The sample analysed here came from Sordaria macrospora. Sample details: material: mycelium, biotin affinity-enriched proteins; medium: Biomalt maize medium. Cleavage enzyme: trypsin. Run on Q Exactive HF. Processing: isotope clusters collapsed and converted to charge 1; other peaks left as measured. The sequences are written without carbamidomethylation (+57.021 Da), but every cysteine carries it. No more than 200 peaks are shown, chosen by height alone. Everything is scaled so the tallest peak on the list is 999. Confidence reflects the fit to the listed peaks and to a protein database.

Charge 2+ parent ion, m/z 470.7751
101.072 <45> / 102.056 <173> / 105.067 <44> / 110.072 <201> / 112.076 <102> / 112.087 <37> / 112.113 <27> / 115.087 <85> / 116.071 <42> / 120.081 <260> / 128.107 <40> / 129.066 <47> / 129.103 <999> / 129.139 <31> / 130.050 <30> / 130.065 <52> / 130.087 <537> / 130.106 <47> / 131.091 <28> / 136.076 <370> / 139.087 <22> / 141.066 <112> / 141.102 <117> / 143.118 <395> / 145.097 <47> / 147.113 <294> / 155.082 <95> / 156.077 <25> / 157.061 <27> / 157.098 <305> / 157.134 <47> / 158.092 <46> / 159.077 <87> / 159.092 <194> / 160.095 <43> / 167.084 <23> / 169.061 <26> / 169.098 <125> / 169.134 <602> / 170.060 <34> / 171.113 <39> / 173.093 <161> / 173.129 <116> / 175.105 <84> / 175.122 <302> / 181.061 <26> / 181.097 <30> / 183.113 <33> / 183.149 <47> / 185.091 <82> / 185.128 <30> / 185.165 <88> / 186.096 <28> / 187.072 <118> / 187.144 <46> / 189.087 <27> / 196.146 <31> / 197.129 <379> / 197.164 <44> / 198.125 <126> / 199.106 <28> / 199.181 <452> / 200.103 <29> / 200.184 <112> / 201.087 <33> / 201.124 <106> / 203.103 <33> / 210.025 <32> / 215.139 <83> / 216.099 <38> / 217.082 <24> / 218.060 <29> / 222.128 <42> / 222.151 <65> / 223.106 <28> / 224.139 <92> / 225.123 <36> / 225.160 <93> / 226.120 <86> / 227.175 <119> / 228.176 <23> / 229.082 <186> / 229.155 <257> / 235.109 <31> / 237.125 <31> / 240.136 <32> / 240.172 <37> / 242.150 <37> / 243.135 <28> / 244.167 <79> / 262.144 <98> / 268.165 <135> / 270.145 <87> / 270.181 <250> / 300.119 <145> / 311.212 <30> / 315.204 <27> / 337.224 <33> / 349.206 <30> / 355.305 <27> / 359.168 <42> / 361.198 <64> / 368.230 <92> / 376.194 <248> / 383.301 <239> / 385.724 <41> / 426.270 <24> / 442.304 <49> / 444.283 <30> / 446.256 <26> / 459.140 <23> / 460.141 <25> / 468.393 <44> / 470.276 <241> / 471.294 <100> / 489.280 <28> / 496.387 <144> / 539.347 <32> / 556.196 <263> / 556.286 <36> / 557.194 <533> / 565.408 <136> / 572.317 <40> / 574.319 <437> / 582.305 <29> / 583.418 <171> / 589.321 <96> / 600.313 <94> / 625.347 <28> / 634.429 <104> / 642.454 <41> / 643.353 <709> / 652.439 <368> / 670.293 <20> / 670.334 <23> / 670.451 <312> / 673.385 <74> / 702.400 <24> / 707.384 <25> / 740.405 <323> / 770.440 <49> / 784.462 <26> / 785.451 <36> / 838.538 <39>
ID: GIPVAGAIDK
Certainty: fairly confident
Chemical formula: C42H73N11O13
Precursor mass error: -3.5 ppm
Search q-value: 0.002
Precursor neutral mass: 939.536 Da
Order not fixed by the main ion series: G1-I2, A5-G6, A7-D9
Peaks accounted for: 129.103 y1-H2O, 130.087 y1-NH3, 131.091 y1-NH3 13C, 143.118 a2, 147.113 y1, 171.113 b2, 240.172 a3, 268.165 b3, 385.724 y8++, 446.256 y4, 574.319 y6, 673.385 y7, 770.440 y8